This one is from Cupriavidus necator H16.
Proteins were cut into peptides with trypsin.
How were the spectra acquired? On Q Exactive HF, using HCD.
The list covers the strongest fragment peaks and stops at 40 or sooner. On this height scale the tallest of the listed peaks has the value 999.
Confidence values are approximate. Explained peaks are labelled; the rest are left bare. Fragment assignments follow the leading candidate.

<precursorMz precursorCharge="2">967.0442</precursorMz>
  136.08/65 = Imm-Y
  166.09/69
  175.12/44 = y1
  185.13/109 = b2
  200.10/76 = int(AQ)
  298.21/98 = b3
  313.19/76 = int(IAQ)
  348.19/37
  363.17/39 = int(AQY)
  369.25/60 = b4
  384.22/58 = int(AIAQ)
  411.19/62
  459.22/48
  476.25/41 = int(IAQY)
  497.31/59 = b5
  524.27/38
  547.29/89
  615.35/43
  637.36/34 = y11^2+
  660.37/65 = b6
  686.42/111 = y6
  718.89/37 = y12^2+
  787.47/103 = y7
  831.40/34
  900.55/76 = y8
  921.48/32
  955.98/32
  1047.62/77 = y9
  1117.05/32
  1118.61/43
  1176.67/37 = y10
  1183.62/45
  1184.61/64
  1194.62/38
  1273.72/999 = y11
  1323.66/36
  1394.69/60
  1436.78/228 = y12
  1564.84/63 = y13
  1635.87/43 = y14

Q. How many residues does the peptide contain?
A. 17 amino acid residues.

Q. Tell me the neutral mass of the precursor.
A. 1932.074 Da, calculated as (m/z − 1.00728) × 2.

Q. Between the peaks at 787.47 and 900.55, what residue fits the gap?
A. The gap is 113.08, which matches leucine or isoleucine (L/I), residue mass 113.08.

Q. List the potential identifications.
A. LAIAQYPEFITPTLVTR
ID confidence: 99%

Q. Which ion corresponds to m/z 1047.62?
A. m/z 1047.62 represents y9, namely the last 9 residues (FITPTLVTR), charge 1+.

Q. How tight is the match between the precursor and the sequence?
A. Taking 967.0433 as the calculated m/z, the error equals +0.9 ppm.

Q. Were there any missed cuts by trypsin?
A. Zero.